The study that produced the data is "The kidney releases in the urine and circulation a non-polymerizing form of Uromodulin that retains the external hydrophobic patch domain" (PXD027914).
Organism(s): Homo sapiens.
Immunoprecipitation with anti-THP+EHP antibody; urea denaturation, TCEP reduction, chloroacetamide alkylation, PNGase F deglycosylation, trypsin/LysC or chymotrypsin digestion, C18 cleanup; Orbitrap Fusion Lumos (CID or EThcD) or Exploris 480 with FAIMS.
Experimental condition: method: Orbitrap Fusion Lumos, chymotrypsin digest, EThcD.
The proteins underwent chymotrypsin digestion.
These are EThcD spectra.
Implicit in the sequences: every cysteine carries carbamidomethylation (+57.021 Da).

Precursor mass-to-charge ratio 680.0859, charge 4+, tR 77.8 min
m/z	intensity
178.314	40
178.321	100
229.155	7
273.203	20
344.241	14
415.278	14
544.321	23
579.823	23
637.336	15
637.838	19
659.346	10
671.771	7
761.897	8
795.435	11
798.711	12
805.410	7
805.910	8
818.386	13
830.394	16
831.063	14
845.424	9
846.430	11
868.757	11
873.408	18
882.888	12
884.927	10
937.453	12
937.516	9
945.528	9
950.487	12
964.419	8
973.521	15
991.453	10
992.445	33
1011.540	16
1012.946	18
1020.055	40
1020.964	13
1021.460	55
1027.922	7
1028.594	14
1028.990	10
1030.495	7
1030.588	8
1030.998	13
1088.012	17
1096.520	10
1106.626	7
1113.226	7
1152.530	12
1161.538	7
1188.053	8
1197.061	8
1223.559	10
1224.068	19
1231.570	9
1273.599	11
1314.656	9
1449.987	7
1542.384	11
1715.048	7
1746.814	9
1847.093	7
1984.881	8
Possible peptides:
* RVAAEDWKKGDTFSCMVGHEALPL [0.99]
Molecular formula: C119H185N33O36S2 | Precursor error: +1.6 ppm | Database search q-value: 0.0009 | Protein: Immunoglobulin heavy constant alpha 1 (IGHA1, P01876) | Residues: 299-322 | Order taken from the database: R1-V2, K9-G10, T12-C15, M16-E20, P23-L24
Peak identities: 229.16 [y2], 1231.57 [y22++], 950.49 [z9], 873.41 [z16++], 937.45 [z17++], 1030.50 [z18++], 1088.01 [z19++], 1152.53 [z20++], 1188.05 [z21++], 1223.56 [z22++], 830.39 [b22+++], 273.20 [c2], 344.24 [c3], 415.28 [c4], 544.32 [c5], 659.35 [c6], 845.42 [c7], 973.52 [c8], 579.82 [c10++], 637.34 [c11++], 884.93 [c15++], 1161.54 [c20++], 1197.06 [c21++], 1746.81 [z16+H], 637.84 [c11++ iso1], 1031.00 [z18++ iso1], 1224.07 [z22++ iso1]